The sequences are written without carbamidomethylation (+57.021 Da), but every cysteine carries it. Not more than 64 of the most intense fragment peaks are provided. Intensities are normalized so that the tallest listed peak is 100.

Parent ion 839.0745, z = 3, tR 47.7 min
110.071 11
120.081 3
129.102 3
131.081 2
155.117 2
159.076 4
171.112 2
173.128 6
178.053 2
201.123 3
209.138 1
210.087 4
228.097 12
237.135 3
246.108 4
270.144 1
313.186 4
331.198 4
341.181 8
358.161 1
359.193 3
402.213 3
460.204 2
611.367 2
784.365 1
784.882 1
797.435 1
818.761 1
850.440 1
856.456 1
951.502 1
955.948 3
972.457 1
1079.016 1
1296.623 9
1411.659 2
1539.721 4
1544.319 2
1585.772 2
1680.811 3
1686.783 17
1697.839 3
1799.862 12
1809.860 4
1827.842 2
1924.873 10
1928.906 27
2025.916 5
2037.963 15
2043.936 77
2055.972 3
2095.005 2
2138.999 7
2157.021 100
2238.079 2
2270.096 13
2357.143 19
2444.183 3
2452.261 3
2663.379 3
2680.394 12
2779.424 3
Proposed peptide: ASSIIDELFQDRFFTREPQDT
Confidence: 99%
Mods: none; Theoretical neutral mass: 2514.2027 Da; Precursor mass error: -0.4 ppm; Matched intensity: 75%; Bonds covered: 12 of 20; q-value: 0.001; Protein match: Clusterin (CLU, P10909); Residues the ladder does not order: R12-E17, P18-T21
Peak labels: imm. F 120.08 | a2 131.08 | b2 159.08 | internal-SI-CO 173.13 | internal-SI 201.12 | b3-H2O 228.10 | b3 246.11 | a4 331.20 | b4-H2O 341.18 | internal-IDE 358.16 | b4 359.19 | y4 460.20 | y15-H2O(2+) 955.95 | y17(2+) 1079.02 | y10 1296.62 | y11 1411.66 | y12 1539.72 | y13 1686.78 | y14 1799.86 | y15 1928.91 | y16-H2O 2025.92 | y16 2043.94 | y17-H2O 2139.00 | y17 2157.02 | y18 2270.10 | y19 2357.14 | y20 2444.18

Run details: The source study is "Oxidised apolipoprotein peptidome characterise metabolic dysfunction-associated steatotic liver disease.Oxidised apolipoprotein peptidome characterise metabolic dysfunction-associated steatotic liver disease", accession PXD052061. Taxon: Homo sapiens. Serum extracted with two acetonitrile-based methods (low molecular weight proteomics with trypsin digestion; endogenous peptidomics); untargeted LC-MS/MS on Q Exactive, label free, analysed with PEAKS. Conditions of this sample: material: serum. Protease: none. Source instrument: Q Exactive.